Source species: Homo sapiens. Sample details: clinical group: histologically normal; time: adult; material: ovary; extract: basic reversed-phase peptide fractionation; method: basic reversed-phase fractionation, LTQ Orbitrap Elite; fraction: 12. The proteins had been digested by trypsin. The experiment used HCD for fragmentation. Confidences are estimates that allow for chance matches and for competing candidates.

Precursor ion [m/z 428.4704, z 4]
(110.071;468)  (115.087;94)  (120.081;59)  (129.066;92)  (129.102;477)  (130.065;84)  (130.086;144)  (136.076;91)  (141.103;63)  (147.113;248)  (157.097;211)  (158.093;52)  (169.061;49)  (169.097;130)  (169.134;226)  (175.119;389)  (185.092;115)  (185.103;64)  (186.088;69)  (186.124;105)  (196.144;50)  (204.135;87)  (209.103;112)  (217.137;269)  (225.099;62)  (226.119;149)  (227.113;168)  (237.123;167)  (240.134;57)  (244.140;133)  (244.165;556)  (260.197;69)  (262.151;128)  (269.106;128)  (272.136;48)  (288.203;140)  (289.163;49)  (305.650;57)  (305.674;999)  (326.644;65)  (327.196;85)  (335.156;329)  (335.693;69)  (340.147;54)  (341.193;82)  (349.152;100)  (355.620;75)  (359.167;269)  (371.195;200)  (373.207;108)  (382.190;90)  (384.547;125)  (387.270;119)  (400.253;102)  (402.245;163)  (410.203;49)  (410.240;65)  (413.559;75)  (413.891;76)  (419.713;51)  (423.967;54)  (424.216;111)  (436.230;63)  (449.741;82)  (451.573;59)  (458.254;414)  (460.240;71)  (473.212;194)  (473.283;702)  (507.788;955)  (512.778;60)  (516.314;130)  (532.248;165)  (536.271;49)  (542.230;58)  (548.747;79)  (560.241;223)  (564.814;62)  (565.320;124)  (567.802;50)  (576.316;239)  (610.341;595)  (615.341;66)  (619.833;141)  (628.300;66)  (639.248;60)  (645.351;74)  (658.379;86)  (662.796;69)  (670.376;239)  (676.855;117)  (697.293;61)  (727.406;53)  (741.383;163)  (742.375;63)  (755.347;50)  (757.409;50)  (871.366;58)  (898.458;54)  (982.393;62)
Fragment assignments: 175.119: y1 +R | 288.203: y2 +I | 387.270: y3 +V | 516.314: y4 +E | 645.351: y5 +E | 458.254: y7++ +NR | 507.788: y8++ +V | 576.316: y9++ +H | 384.547: y9+++ | 619.833: y10++ +S | 413.559: y10+++ | 676.855: y11++ +N | 451.573: y11+++ | 244.140: b2 +SR | 359.167: b3 +N(deam) | 473.212: b4 +N | 560.241: b5 +S | 349.152: b6++ +H | 662.796: b11++ | 158.093: y1-NH3 | 449.741: y7-NH3++ | 567.802: y9-NH3++ | 227.113: b2-NH3 | 542.230: b5-H2O | 340.147: b6-H2O++ | 532.248: a5 | 423.967: prec-H2O++++ | 424.216: prec-NH3++++ | 110.071: imm. H | 413.891: y10+++ isotope
Sequences that fit: {"SRN(deam)NSHVNREEVIR": "high, 95%"}
Modified residues: deamidation on N3
Molecular formula: C68H115N27O25
Theoretical neutral mass: 1709.8557 Da
Matched intensity: 35%
Bonds covered: 11 of 13
Protein match: THUMP domain-containing protein 1 (THUMPD1, Q9NXG2)
Organism: Homo sapiens